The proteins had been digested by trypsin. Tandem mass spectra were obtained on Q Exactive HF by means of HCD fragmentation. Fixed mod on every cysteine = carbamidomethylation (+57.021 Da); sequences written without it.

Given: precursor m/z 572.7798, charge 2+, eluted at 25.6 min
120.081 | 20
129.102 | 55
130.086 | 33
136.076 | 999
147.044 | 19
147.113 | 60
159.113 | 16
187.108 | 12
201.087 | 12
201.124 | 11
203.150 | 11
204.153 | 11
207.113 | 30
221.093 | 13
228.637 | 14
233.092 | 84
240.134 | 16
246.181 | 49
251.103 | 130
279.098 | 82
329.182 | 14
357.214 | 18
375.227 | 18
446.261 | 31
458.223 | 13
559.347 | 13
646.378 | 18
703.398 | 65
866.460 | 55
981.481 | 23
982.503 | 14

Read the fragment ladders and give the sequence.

The precursor ion at m/z 572.7798 carries charge 2+, so its neutral mass is 1143.545 Da.

Reading the y ions from the C-terminus, with water plus a proton (19.018) as the start:
y1 147.113: +128.095 = K
y2 246.181: +99.068 = V
y3 375.227: +129.046 = E
y4 446.261: +71.034 = A
y5 559.347: +113.086 = L/I
y6 646.378: +87.031 = S
y7 703.398: +57.020 = G
y8 866.460: +163.062 = Y
y9 981.481: +115.021 = D
MH+ exceeds the last y ion by 163.07, corresponding to Y

YDYGSLAEVK is the matched peptide, and its calculated mass is 1143.545 Da. Note that the steps do not separate L from I.

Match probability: 0.99
Fragment matches: 129.102: y1-18 | 130.086: y1-17 | 136.076: imm Y | 147.113: y1 | 201.087: internal AE | 201.124: internal SL | 221.093: internal YG | 246.181: y2 | 251.103: a2 | 279.098: b2 | 329.182: internal GSLA | 357.214: y3-18 | 375.227: y3 | 446.261: y4 | 559.347: y5 | 646.378: y6 | 703.398: y7 | 866.460: y8 | 981.481: y9